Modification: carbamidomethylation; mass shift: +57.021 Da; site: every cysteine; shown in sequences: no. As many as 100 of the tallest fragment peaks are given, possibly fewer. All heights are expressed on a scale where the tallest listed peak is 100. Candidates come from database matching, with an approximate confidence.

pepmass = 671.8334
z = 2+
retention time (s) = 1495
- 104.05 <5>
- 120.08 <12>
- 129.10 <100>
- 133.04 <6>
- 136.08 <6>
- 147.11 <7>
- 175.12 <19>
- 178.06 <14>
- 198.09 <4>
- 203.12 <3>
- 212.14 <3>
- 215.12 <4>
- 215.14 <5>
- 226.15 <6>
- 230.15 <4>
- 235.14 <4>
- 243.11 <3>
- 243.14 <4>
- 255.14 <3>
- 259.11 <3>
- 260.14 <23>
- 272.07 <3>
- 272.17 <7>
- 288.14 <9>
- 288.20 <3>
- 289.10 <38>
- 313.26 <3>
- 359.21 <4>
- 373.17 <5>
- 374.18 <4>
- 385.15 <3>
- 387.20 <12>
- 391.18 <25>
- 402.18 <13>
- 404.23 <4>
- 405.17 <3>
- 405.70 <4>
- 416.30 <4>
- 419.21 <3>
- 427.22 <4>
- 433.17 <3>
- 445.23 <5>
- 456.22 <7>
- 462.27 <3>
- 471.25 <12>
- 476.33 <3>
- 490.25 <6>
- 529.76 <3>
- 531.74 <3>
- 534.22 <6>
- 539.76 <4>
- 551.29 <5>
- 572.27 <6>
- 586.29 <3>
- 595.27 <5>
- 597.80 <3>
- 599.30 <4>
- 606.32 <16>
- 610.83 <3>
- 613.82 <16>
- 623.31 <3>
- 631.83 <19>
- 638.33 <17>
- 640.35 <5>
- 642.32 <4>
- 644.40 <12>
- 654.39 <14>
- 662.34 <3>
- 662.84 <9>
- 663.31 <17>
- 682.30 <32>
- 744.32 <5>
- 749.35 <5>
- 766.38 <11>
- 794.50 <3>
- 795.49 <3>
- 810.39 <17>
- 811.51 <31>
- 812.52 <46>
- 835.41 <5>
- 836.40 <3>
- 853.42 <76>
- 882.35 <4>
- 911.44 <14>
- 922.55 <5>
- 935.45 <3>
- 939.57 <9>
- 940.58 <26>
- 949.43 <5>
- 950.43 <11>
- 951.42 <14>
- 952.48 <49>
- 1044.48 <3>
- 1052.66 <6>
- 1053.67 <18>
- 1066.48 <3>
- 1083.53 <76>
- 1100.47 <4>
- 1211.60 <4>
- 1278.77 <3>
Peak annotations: 175.12 = y1, 404.23 = y3, 551.29 = y4, 638.33 = y5, 766.38 = y6, 853.42 = y7, 427.22 = y7++, 952.48 = y8, 1083.53 = y9, 1211.60 = y10, 606.32 = y10++, 260.14 = b2, 391.18 = b3, 490.25 = b4, 749.35 = y6-NH3, 835.41 = y7-H2O, 935.45 = y8-NH3, 597.80 = y10-NH3++, 243.11 = b2-NH3, 373.17 = b3-H2O, 662.84 = prec-H2O++, 359.21 = int KMV, 104.05 = imm. M, 120.08 = imm. F
First choice: MKMVSQSFTQR
Assignment confidence: 0.99
Mods: none
Molecular formula: C56H95N17O17S2
Explained intensity: 35%

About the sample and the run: MS/MS fragmentation: HCD. No biological sample was used; the peptides were synthesised.